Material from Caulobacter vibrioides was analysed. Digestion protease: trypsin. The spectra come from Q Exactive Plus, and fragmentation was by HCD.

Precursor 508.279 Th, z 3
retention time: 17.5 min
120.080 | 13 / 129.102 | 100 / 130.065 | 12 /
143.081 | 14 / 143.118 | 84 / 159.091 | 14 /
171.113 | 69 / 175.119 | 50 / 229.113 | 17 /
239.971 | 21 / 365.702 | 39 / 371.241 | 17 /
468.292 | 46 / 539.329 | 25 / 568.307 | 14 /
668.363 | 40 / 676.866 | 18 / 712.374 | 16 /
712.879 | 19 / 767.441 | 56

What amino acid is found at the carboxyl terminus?
Arginine, symbol R.

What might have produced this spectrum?
VAAEQEKVEAPPVR
Probability correct: 0.99

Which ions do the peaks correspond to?
y1 at 175.119 | y3 at 371.241 | y4 at 468.292 | y5 at 539.329 | y7 at 767.441 | y12++ at 676.866 | y13++ at 712.374 | b2 at 171.113 | y10-NH3++ at 568.307 | a2 at 143.118 | internal-AA at 143.081 | y13++ 13C at 712.879

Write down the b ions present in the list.
b2.

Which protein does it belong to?
Uncharacterized protein (CCNA_00728, A0A0H3C6F9), residues 148 to 161.